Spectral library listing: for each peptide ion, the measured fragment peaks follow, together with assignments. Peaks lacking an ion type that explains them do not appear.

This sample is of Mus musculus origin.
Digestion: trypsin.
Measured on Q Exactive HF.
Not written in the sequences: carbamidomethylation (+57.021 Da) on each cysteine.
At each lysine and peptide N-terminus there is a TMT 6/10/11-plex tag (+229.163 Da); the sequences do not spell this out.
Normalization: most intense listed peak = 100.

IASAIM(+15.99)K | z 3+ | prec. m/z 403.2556
230.171=54(cleaved tag)  315.259=18(a1)  343.254=32(b1)  376.276=43(y1)  386.297=5(a2)
414.292=43(b2)  459.313=88(y2-CH4SO)  473.329=17(a3)  483.313=36(b3-H2O)  501.324=100(b3)
523.312=22(y2)  544.366=27(a4)  554.351=17(b4-H2O)  572.360=46(b4)  685.446=4(b5)
Assignment confidence: 99%

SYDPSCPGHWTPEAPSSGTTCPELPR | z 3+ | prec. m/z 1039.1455
110.072=72(immonium H)  133.043=8(immonium C(cam))  159.092=8(immonium W)  175.119=17(y1)  199.108=5(internal TP)
227.103=8(internal PE)  230.170=20(cleaved tag)  255.145=6(y2-NH3)  256.129=11(internal APS)  272.172=8(y2)
292.141=8(internal PGH)  298.140=5(internal PEA)  317.202=7(b1)  324.146=5(internal HW)  385.256=9(y3)
480.266=6(b2)  595.293=100(b3)  611.352=7(y5)  615.775=13(b9 2+)  636.257=5(internal PSCPGH)
761.369=7(b5-H2O)  779.378=12(b5)  911.415=16(a6)  939.410=32(b6)  1093.484=29(b8)
1301.617=21(y12)  1372.653=8(y13)  1598.750=18(y15)
Assignment confidence: 99%

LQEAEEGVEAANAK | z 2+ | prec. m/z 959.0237
230.171=100(cleaved tag)  315.260=18(a1)  343.255=28(b1)  376.276=28(y1)  443.318=5(a2)
447.313=15(y2)  471.314=20(b2)  561.360=11(y3)  572.363=10(a3)  600.357=24(b3)
632.394=11(y4)  671.394=13(b4)  703.432=12(y5)  772.441=5(a5)  800.437=15(b5)
832.475=7(y6)  901.485=4(a6)  929.480=12(b6)  986.502=16(b7)  988.572=7(y8)
1057.574=4(a8)  1085.571=8(b8)  1214.613=8(b9)  1285.652=5(b10)
Assignment confidence: 99%

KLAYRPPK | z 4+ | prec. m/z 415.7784
112.087=11(immonium R-NH3)  136.076=23(immonium Y)  230.171=100(cleaved tag)  285.695=9(y3 2+)  294.218=12(b1 2+)
350.760=15(b2 2+)  376.276=65(y1)  386.279=35(b3 2+)  467.811=11(b4 2+)  473.329=82(y2)
480.796=7(y6 2+)  570.382=30(y3)
Assignment confidence: 99%